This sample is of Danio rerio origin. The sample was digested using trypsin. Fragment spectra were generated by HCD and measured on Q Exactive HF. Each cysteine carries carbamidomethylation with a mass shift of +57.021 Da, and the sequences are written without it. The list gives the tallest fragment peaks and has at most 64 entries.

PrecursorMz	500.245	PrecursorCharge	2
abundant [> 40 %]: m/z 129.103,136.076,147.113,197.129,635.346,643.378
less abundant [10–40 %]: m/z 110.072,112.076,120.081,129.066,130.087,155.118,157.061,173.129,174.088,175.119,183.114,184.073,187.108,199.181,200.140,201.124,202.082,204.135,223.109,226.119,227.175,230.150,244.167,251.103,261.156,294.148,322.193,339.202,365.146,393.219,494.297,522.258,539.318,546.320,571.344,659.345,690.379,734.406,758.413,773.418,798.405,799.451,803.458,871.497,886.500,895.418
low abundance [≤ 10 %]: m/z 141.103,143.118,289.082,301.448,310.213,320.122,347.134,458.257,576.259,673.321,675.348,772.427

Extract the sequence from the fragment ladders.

The precursor at m/z 500.245 with charge 2+ has a neutral mass of 998.475 Da.

From the C-terminus, the y series, with water plus one proton (19.018) as its origin:
y1 147.113: +128.095 = K
y2 294.148: +147.035 = M(+15.99)
y3 393.219: +99.071 = V
y4 522.258: +129.039 = E
y5 635.346: +113.088 = L/I
y6 798.405: +163.059 = Y
From the last y ion to the whole peptide (MH+): 201.08 = a mass that would fit N + S

b series, read from the N-terminus, starting from a proton (1.007):
b2 202.082: +201.075 = a mass that would fit N + S
b3 365.146: +163.064 = Y

Result: {201.075}YLEVM[+15.9949]K, incomplete where a mass is shown. Any L could be I.

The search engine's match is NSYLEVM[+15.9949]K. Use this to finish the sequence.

- NS: calculated 201.075, observed 201.075
Total: 998.474 Da calculated, 998.475 Da from the precursor.

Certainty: near certain
Fragment annotation: 129.103 -> y1-H2O, 130.087 -> y1-NH3, 136.076 -> immonium Y, 147.113 -> y1, 174.088 -> a2, 184.073 -> b2-H2O, 202.082 -> b2, 230.150 -> y2-CH4SO, 294.148 -> y2, 347.134 -> b3-H2O, 365.146 -> b3, 393.219 -> y3, 522.258 -> y4, 571.344 -> y5-CH4SO, 635.346 -> y5, 734.406 -> y6-CH4SO, 798.405 -> y6